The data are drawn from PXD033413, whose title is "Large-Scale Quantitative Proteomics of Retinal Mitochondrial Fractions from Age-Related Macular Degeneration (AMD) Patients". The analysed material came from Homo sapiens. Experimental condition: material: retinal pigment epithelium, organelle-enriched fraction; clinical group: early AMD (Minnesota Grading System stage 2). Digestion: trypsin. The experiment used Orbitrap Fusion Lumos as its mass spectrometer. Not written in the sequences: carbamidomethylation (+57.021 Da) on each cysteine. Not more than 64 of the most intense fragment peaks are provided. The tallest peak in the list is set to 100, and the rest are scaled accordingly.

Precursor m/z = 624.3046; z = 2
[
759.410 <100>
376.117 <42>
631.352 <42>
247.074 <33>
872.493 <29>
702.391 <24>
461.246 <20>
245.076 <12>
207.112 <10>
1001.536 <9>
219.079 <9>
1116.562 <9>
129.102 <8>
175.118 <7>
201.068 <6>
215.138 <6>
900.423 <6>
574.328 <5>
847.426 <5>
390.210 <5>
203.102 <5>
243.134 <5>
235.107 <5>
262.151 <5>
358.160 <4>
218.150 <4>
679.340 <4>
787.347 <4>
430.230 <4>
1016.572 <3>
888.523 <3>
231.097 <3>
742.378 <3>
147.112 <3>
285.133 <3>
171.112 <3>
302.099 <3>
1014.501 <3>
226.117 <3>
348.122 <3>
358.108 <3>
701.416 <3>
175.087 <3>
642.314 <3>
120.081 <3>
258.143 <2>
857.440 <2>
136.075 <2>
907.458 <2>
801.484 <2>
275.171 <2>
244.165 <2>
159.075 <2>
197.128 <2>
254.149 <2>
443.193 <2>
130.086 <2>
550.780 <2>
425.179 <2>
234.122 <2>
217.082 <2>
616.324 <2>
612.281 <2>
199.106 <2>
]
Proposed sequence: MDELGAGIAQSR
Conf.: confident
Monoisotopic mass: 1246.5976 Da
Matched intensity: 74%
Backbone bonds with an ion: 11 of 11
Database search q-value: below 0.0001
Source protein: E3 ubiquitin-protein ligase TRIM47 (TRIM47, Q96LD4)
Residues: 239-250
Species: Homo sapiens
Neutral mass: 1246.595 Da
Order taken from the database: none
Fragment matches: {"171.112": "int. LG", "175.118": "y1", "215.138": "int. EL-28", "217.082": "int. DE-28", "219.079": "a2", "243.134": "int. EL", "245.076": "int. DE", "247.074": "b2", "262.151": "y2", "348.122": "a3", "358.108": "b3-18", "358.160": "int. DEL", "376.117": "b3", "390.210": "y3", "461.246": "y4", "574.328": "y5", "631.352": "y6", "702.391": "y7", "742.378": "y8-17", "759.410": "y8", "872.493": "y9", "1001.536": "y10", "1116.562": "y11"}